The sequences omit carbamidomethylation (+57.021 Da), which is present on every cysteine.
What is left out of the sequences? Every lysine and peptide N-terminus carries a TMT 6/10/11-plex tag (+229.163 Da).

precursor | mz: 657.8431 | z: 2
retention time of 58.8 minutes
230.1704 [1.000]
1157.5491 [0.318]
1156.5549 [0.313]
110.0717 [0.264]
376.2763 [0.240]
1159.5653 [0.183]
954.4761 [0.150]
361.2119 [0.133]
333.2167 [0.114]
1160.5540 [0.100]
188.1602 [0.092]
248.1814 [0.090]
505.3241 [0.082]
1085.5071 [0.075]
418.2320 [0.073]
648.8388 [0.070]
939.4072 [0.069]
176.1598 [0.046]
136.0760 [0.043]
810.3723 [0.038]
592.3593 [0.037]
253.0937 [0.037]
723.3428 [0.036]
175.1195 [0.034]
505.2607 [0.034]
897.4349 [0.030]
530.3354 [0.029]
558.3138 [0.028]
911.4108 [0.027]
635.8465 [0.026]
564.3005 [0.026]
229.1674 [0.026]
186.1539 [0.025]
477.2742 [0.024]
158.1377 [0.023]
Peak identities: y(1) (376.2763); y(2) (505.3241); y(3) (592.3593); y(7) (954.4761); b(1) (361.2119); b(2) (418.2320); b(3) (505.2607); b(5) (723.3428); b(6) (810.3723); b(7) (939.4072); a(1) (333.2167); a(3) (477.2742); prec-H2O 2+ (648.8388); intact tag (230.1704)
Leading candidate: MGSSMSEK [99%]
PTMs: only the fixed ones
Molecular formula: C48[13C]8H97N11[15N]2O18S2
Calculated monoisotopic mass: 1313.6725 Da
Precursor mass error: -0.7 ppm
Explained intensity: 53%
Cleavages seen: 6 of 7
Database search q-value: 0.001
Source protein: Complement component C6 (C6, A0ABI7YTL9)
Residues: 898-905
Protein's organism: Felis catus
Observed mass: 1313.672 Da

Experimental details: organism=Felis catus. Sample details: material: serum. Digestion was done with trypsin. Spectra were acquired on Q Exactive.